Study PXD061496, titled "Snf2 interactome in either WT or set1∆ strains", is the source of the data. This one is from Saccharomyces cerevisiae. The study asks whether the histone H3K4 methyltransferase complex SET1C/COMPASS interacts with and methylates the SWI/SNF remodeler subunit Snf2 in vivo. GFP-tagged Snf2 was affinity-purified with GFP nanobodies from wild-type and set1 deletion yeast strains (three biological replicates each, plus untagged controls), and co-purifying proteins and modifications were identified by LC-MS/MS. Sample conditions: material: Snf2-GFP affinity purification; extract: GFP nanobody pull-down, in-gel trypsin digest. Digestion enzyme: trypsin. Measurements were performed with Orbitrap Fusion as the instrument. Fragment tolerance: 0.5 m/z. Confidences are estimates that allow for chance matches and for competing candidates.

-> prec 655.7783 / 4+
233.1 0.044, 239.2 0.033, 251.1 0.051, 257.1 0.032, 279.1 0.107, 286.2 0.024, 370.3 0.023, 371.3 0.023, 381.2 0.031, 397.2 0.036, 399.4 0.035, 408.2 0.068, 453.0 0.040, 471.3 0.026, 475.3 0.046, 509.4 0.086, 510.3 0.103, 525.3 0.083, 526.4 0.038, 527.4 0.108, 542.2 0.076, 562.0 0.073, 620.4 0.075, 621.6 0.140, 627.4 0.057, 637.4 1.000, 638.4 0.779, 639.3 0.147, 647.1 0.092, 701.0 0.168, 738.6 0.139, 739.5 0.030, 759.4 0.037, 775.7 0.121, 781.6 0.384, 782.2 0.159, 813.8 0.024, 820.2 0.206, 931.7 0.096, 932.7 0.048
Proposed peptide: YDEITHPPSTTDDENGDKNDN(+0.98)GGK 40%; or YDEITHPPSTTDDEN(+0.98)GDKNDNGGK 25%; or YDEITHPPSTTDDENGDKN(+0.98)DNGGK 5%
The doubt is over which residue is modified.
Precursor neutral mass: 2619.084 Da
Assigned peaks for the leading candidate: 251.1 = a2, 279.1 = b2, 408.2 = b3, 510.3 = y10++, 621.6 = y18+++ or b11++, 701.0 = y20+++, 738.6 = y21+++, 759.4 = b6, 775.7 = y22-H2O+++ or y22-NH3+++, 781.6 = y22+++, 931.7 = y18++